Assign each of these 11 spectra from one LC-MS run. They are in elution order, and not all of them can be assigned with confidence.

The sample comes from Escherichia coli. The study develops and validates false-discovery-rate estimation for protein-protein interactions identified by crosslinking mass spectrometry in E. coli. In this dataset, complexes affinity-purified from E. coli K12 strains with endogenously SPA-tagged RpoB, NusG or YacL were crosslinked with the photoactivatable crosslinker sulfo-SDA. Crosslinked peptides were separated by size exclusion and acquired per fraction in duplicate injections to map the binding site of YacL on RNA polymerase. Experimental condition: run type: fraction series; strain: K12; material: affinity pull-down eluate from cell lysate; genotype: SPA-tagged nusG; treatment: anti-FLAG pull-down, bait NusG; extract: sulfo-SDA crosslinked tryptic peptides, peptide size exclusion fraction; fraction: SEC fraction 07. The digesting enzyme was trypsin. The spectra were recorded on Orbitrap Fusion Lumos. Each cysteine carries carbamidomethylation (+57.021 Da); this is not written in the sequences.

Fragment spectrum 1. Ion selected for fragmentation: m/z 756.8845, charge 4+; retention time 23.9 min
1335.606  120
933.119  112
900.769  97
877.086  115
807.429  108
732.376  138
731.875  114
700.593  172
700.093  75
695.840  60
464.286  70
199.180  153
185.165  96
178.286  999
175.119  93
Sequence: no peptide assigned

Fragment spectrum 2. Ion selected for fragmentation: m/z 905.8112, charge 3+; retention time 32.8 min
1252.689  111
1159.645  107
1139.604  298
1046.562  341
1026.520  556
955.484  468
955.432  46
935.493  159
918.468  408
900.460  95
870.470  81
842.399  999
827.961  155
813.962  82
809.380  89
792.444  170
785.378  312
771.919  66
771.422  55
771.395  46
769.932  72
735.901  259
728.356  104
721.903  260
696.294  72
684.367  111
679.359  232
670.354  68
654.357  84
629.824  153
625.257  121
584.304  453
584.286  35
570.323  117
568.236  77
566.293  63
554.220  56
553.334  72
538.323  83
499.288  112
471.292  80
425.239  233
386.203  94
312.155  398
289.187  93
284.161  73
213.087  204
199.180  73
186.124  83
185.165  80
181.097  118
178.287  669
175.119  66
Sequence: KGAELANSFKPDVIIALGGGSPM(ox)DAAK(ac)
Estimated confidence: about even, 45%
Other possibilities: none
Peak annotations:
186.124 → b2
312.155 → int. PDV
386.203 → b4
425.239 → int. PDVI
471.292 → a5
499.288 → b5
538.323 → int. PDVII
570.323 → b6
629.824 → b12²⁺
670.354 → b13-H2O²⁺
679.359 → b13²⁺
684.367 → b7
735.901 → b14²⁺
771.395 → b8
792.444 → b15²⁺
827.961 → b16²⁺
900.460 → b9-H2O
918.468 → b9
1046.562 → b10

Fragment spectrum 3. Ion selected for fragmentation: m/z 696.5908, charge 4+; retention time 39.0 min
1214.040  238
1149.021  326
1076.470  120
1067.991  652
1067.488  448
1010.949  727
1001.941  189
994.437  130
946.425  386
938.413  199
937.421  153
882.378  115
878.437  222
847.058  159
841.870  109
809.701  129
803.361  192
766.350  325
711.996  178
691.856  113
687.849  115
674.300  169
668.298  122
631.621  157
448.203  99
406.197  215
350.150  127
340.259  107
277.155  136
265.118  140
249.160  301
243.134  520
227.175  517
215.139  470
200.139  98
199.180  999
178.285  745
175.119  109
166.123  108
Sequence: no reliable match

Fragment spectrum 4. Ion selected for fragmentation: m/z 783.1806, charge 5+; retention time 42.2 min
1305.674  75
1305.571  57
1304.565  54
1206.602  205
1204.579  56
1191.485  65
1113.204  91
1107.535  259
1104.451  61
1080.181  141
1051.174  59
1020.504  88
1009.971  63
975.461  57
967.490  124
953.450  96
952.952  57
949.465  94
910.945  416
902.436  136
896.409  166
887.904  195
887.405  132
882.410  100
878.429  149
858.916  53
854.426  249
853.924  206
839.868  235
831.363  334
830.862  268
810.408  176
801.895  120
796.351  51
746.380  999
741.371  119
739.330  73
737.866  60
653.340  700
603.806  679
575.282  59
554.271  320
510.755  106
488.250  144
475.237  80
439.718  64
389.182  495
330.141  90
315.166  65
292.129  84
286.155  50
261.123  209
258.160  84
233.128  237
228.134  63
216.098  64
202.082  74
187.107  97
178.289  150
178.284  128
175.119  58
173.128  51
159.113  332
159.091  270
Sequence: no peptide assigned

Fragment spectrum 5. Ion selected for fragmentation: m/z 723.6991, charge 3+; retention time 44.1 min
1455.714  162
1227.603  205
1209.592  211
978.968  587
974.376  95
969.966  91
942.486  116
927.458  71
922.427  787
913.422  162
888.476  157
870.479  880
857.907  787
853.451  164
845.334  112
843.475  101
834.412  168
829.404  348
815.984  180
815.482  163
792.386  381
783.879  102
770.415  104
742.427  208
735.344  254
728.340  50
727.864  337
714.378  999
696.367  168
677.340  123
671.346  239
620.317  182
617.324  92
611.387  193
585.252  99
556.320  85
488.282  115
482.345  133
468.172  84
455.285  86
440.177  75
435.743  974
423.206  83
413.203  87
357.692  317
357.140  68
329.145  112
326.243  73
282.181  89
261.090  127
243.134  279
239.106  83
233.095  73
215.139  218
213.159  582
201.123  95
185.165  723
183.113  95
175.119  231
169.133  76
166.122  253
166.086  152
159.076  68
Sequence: unassigned

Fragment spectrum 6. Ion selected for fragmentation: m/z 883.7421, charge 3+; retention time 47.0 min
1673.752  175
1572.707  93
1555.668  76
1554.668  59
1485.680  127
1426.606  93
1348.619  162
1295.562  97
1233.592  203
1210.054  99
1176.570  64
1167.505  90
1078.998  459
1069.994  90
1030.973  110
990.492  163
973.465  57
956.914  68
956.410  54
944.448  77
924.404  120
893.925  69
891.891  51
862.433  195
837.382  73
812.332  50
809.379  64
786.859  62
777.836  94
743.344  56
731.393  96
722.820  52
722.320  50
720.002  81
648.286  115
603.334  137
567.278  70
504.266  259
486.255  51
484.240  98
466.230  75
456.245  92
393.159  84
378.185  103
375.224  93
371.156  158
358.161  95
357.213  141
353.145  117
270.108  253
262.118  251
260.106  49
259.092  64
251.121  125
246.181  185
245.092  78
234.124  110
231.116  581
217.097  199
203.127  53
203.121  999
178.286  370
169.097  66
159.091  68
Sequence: unidentified

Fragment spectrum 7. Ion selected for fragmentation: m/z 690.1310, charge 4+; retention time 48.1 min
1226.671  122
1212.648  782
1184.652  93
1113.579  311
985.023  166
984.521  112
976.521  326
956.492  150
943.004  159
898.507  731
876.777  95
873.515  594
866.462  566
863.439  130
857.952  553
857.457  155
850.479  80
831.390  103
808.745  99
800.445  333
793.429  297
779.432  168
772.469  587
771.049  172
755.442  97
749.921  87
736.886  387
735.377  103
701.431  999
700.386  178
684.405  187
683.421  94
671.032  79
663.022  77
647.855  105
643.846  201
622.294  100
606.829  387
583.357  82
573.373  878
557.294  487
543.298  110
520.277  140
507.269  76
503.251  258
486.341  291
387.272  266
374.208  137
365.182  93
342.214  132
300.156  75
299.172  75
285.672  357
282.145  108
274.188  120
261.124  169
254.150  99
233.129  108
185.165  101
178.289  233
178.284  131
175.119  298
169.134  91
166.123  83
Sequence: IGQAHDIQIHVPYLEK(ac)TAQSVLVR
Estimated confidence: almost certain, 99%
Other possibilities: none
Intensity explained: 66%
Peak annotations:
175.119 → y1
233.129 → int. PY-CO
261.124 → int. PY
274.188 → y2
282.145 → b3-NH3
299.172 → b3
300.156 → int. EK(ac)
342.214 → y6-H2O²⁺
374.208 → int. PYL
387.272 → y3
486.341 → y4
503.251 → int. PYLE
507.269 → b5
557.294 → b10²⁺
573.373 → y5
606.829 → b11²⁺
622.294 → b6
683.421 → y6-H2O
684.405 → y6-NH3
701.431 → y6
735.377 → b7
736.886 → b13²⁺
755.442 → y7-NH3
772.469 → y7
793.429 → b14²⁺
857.952 → b15²⁺
863.439 → b8
873.515 → y8
943.004 → b16²⁺
976.521 → b9
984.521 → b17-H2O²⁺
985.023 → b17-H2O²⁺+i
1113.579 → b10
1184.652 → a11
1212.648 → b11

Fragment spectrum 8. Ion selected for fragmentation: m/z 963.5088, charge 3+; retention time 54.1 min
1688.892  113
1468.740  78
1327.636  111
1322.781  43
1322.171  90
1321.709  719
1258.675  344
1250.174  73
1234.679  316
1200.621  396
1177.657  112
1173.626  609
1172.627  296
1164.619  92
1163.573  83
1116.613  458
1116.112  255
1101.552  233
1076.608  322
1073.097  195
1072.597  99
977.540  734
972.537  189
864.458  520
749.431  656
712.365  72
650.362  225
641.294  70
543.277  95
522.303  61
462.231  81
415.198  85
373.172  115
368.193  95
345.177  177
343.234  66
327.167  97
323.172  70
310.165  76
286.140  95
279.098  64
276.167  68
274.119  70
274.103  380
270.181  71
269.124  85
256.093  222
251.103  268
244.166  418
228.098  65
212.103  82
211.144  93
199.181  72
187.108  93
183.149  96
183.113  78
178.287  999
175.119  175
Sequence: ASDVK(ac)DSSLRVPNGVSGTVIDVQVFTR
Estimated confidence: almost certain, 99%
Other possibilities: none
Intensity explained: 74%
Peak annotations:
175.119 → y1
187.108 → int. VS
212.103 → int. PN
256.093 → b3-H2O
269.124 → int. PNG
270.181 → int. VK(ac)
274.103 → b3
276.167 → y2
286.140 → int. K(ac)D
345.177 → a4
368.193 → int. VPNG
373.172 → b4
522.303 → y4
543.277 → b5
650.362 → y5
749.431 → y6
864.458 → y7
972.537 → y18²⁺
977.540 → y8
1072.597 → y20²⁺
1073.097 → y20²⁺+i
1076.608 → y9
1101.552 → b10
1116.112 → y21²⁺
1116.613 → y21²⁺+i
1164.619 → y22-H2O²⁺
1172.627 → a11
1173.626 → y22²⁺
1177.657 → y10
1200.621 → b11
1234.679 → y11
1250.174 → y23-NH3²⁺
1258.675 → y23²⁺
1321.709 → y12
1468.740 → b14
1688.892 → y16

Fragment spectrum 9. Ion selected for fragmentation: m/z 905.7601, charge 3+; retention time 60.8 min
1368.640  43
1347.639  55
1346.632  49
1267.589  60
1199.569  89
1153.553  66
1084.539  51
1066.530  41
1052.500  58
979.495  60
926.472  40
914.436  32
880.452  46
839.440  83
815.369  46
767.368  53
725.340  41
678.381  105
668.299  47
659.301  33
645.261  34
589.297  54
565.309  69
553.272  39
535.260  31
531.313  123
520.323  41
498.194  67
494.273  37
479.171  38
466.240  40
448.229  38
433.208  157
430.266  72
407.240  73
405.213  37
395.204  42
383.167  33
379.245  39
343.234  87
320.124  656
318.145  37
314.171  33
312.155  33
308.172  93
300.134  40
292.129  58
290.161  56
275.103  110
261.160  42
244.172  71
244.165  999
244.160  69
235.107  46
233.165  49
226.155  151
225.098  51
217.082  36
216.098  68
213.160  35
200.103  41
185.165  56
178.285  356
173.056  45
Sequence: unknown

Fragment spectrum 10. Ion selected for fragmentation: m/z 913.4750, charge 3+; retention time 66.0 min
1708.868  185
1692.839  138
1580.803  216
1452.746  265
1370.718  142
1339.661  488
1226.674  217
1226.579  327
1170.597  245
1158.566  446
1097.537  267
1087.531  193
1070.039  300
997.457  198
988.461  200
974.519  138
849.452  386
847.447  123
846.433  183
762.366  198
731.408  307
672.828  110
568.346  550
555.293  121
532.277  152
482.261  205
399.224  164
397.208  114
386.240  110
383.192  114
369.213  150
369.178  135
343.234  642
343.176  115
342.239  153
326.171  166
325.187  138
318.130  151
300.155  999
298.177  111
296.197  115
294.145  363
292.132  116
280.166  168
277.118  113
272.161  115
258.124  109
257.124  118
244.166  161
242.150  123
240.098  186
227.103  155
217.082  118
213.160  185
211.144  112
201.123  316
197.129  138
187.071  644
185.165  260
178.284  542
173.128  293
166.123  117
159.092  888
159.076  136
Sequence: unassigned

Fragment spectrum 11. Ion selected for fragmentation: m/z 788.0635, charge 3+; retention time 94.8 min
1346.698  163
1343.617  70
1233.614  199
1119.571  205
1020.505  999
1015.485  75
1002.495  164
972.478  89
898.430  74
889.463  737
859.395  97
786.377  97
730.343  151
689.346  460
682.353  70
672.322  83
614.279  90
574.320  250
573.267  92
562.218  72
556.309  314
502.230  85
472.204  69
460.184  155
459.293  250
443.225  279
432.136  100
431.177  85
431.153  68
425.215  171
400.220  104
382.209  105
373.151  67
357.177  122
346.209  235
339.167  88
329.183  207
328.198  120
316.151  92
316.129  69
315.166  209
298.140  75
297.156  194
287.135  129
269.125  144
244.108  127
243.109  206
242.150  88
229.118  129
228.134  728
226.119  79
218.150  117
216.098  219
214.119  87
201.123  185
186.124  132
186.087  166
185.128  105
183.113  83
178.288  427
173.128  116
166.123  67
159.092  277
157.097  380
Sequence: no confident match